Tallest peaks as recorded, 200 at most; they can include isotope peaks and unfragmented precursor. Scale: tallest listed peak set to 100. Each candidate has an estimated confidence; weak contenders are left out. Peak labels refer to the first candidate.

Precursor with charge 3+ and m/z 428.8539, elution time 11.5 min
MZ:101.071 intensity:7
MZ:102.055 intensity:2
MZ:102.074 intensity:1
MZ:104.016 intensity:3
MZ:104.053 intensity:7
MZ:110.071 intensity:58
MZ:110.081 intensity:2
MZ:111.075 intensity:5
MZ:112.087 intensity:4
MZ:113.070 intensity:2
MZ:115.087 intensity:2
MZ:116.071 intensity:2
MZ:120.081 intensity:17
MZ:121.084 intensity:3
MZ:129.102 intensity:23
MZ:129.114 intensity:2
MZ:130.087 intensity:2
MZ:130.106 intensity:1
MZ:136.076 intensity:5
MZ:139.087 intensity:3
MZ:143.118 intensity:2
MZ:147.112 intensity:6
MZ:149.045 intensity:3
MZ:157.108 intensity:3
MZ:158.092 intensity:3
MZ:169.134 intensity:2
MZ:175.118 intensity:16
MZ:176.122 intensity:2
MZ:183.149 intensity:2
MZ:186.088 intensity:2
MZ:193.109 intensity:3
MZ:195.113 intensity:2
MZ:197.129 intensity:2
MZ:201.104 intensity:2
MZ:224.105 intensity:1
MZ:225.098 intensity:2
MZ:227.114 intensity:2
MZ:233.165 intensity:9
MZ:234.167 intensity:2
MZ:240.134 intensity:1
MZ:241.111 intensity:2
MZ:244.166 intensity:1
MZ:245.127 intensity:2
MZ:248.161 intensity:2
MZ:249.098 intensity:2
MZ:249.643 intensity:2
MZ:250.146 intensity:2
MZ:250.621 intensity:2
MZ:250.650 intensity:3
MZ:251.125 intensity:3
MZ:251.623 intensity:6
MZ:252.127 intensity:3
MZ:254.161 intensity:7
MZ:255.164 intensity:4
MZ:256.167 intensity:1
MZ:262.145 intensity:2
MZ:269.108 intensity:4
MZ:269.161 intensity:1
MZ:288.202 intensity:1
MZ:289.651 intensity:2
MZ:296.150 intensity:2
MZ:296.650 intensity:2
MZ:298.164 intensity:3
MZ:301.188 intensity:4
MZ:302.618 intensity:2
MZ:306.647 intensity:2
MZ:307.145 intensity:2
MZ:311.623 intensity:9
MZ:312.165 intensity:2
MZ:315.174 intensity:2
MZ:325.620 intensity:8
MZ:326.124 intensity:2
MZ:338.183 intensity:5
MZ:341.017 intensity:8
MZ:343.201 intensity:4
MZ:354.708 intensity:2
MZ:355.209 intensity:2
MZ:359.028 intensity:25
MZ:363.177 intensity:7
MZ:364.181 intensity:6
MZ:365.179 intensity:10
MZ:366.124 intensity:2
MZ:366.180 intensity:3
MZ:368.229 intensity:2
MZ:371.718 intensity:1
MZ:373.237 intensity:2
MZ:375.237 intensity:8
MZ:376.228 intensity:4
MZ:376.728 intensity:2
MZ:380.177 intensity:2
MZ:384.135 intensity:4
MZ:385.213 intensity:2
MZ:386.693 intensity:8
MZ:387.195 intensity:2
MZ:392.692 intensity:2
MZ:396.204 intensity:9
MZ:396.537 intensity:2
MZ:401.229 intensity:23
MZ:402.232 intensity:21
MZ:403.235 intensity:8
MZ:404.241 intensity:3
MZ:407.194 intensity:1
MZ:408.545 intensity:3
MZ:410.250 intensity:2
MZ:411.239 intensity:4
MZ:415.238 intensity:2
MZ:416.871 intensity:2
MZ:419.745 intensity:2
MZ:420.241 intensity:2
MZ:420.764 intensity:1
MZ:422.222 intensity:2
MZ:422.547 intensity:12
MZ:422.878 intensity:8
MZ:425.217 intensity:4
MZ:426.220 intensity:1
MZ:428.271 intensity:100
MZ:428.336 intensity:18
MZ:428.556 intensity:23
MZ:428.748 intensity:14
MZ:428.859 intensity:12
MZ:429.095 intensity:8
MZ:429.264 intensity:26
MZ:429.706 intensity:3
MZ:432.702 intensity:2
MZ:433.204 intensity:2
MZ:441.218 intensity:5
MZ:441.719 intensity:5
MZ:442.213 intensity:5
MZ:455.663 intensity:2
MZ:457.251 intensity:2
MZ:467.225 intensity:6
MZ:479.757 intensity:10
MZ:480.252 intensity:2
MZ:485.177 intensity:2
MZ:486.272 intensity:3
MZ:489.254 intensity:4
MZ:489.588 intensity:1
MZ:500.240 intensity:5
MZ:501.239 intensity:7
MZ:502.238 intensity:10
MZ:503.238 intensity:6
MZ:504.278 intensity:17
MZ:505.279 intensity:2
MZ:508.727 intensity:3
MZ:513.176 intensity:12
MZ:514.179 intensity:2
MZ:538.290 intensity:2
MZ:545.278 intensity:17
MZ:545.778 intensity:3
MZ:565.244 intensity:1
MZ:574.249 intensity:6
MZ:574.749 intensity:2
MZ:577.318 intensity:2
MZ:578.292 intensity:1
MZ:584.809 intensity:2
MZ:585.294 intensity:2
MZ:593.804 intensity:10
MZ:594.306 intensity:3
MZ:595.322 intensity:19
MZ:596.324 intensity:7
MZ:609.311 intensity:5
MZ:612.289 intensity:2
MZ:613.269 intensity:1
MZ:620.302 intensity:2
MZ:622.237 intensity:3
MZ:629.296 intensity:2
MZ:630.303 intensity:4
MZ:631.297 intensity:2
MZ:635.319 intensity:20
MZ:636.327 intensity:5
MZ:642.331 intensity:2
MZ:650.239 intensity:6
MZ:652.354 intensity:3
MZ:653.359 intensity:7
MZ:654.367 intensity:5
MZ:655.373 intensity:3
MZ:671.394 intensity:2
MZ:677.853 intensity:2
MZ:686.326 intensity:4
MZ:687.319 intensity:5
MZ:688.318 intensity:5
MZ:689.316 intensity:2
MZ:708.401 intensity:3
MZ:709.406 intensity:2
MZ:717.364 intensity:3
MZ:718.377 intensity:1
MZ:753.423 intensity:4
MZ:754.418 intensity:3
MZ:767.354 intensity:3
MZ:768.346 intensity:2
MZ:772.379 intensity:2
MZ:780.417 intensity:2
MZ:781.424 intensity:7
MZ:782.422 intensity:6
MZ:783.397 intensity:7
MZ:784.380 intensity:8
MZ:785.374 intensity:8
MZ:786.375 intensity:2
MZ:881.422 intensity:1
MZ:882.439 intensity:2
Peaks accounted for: 175.118 -> y1 +R; 375.237 -> y3 +LS; 504.278 -> y4 +E; 635.319 -> y5 +M; 772.379 -> y6 +H; 386.693 -> y6(2+); 508.727 -> y8(2+) +DE; 574.249 -> y9(2+) +M; 269.108 -> b2 +HM; 384.135 -> b3 +D; 513.176 -> b4 +E; 650.239 -> b5 +H; 325.620 -> b5(2+); 455.663 -> b7(2+) +ME; 157.108 -> y1-H2O; 158.092 -> y1-NH3; 245.127 -> y2-NH3; 486.272 -> y4-H2O; 442.213 -> y7-H2O(2+); 565.244 -> y9-H2O(2+); 366.124 -> b3-H2O; 241.111 -> a2; 622.237 -> a5; 102.055 -> imm. E; 104.053 -> imm. M; 110.071 -> imm. H; 112.087 -> imm. R-NH3; 129.114 -> imm. R; 111.075 -> imm. H M+1; 176.122 -> y1 M+1; 326.124 -> b5(2+) M+1; 387.195 -> y6(2+) M+1; 505.279 -> y4 M+1; 514.179 -> b4 M+1; 574.749 -> y9(2+) M+1; 636.327 -> y5 M+1
Best candidate: HMDEHMELSR
Match confidence: firm
Close rivals: none found
Chemical formula: C51H81N17O18S2 | Precursor mass error: +0.9 ppm | Share of listed intensity explained: 22% | Backbone bonds with an ion: 8 of 9 | Protein match: Glycosyl transferase family 2 (Amuc_2093, B2UPM4) | Location: 149-158 | Protein's organism: Akkermansia muciniphila | Neutral mass: 1283.540 Da

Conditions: The specimen is from Akkermansia muciniphila ATCC BAA-835. Experimental condition: strain: MucT (ATCC BAA-835); material: cells; medium: basal medium; treatment: vehicle control; time: 12 h. Protein cleavage by trypsin. Fragmentation was carried out by HCD, with Orbitrap Exploris 480 as the instrument.